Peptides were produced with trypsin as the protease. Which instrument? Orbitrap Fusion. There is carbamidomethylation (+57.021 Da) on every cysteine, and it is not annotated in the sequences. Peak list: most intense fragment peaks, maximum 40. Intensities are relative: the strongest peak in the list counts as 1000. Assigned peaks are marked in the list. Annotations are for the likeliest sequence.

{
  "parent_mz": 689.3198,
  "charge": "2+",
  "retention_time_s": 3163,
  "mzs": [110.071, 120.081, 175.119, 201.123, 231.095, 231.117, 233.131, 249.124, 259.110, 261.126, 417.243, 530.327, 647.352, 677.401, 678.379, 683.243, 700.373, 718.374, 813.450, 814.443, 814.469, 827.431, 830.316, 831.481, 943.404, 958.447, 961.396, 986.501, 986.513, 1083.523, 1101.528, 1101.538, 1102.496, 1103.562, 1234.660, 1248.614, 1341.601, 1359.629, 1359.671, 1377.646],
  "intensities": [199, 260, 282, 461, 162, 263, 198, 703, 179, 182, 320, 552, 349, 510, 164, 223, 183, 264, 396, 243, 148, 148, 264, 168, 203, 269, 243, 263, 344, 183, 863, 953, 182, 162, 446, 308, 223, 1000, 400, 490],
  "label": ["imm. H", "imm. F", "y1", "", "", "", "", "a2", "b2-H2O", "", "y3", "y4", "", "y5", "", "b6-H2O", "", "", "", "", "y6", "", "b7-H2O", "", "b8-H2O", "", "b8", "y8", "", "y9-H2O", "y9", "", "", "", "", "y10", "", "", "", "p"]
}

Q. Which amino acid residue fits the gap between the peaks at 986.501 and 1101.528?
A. The interval measures 115.027 and matches asparagine (N) with deamidation, residue mass 115.027.

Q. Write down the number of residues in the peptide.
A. Peptide length = 11 residues.

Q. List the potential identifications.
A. EFN(deam)GDHFLLER - confident

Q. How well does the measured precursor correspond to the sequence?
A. Calculated m/z: 689.3253; error: -8.0 ppm.

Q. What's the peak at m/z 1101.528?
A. At m/z 1101.528: y9, corresponding to the last 9 residues (NGDHFLLER), charge 1+.